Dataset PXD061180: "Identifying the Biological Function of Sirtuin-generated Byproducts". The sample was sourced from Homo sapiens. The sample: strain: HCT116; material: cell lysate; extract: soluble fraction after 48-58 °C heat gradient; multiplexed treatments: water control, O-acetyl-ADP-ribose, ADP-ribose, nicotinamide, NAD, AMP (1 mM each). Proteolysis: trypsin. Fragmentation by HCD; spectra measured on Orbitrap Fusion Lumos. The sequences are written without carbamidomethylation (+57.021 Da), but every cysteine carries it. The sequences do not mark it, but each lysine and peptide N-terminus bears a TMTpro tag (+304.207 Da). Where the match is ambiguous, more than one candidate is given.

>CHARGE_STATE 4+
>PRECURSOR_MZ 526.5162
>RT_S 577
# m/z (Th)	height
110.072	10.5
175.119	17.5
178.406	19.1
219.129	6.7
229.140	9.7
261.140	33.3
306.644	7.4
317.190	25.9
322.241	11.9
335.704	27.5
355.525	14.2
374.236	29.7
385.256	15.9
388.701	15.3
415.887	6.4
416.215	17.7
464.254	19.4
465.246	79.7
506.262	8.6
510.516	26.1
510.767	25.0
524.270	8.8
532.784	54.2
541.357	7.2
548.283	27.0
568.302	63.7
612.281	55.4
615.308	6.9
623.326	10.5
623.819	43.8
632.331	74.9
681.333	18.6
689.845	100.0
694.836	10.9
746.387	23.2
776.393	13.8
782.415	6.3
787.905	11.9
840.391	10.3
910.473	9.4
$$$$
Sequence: CM(ox)IDQAHQEERPIR
Conf.: 99%
Molecular formula: C80[13C]7H144N26[15N]2O28S2
Calculated monoisotopic mass: 2102.0322 Da
Source protein: Eukaryotic translation initiation factor 3 subunit K (EIF3K, Q9UBQ5)
Order not fixed by the main ion series: Q8-E9, P12-I13
Annotated peaks: y11++ 689.845, b1+ 465.246, y10++ 632.331, y9++ 568.302, b2+ 612.281, y8++ 532.784, y10-NH3++ 623.819, y5++ 335.704, b2-CH4SO+ 548.283, precursor-CH4SO++++ 510.516, precursor-CH4SO++++ isotope 510.767, y12++ 746.387, y7++ 464.254, y11-NH3++ 681.333, y1+ 175.119, y3+ 385.256, y8+++ 355.525, b4-CH4SO+ 776.393, Imm-H 110.072, y10-H2O++ 623.326, b4+ 840.391, y7-NH3+ 910.473, y8-NH3++ 524.270, y4+ 541.357, y6-NH3+ 782.415